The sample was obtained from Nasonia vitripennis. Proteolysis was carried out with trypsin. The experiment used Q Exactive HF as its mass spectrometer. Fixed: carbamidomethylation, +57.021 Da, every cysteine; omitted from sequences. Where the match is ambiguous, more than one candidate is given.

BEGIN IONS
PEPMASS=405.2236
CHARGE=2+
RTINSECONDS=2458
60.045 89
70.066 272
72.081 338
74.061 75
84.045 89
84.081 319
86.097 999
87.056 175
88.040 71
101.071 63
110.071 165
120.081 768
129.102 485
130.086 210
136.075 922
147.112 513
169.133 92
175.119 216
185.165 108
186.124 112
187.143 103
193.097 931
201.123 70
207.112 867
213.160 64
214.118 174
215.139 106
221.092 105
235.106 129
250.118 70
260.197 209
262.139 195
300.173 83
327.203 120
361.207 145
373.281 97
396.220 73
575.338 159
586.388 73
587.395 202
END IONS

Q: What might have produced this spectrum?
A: SFTLVDK (firm)

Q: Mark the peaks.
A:
a1 60.05
V immonium 72.08
T immonium 74.06
K-NH3 immonium 84.08
L/I immonium 86.10
D immonium 88.04
F immonium 120.08
y1-H2O 129.10
y1-NH3 130.09
y1 147.11
LV-CO internal 185.17
TL-CO internal 187.14
a2 207.11
LV internal 213.16
TL internal 215.14
b2 235.11
y2 262.14
y3 361.21
precursor-H2O 2+ 396.22
y5 575.34

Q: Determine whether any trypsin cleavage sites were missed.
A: Missed cleavages: none.

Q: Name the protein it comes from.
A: Uncharacterized protein (A0A7M7LM53), residues 761 to 767.